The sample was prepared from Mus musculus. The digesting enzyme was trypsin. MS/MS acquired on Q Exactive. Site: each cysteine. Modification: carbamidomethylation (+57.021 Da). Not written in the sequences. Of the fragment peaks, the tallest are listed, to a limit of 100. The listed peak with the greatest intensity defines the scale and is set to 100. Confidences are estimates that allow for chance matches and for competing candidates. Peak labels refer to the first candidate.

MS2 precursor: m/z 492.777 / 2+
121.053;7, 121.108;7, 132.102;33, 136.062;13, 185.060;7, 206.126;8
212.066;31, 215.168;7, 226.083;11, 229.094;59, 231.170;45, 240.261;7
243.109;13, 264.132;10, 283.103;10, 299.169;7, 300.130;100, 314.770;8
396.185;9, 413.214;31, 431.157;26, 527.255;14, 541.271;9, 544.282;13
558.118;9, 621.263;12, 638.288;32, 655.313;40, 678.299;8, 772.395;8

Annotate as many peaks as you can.
- y1+ +L, 132.102
- y2+ +V, 231.170
- b2+ +NN, 229.094
- b3+ +A, 300.130
- b4+ +L, 413.214
- b5+ +N, 527.255
- b6+ +Q, 655.313
- b2-NH3+, 212.066
- b3-NH3+, 283.103
- b4-NH3+, 396.185
- b6-NH3+, 638.288
- int NQ, 243.109
- int NAL, 299.169

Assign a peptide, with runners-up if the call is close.
1) NNALNQVVL (near certain, 99%)

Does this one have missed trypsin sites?
Zero missed sites.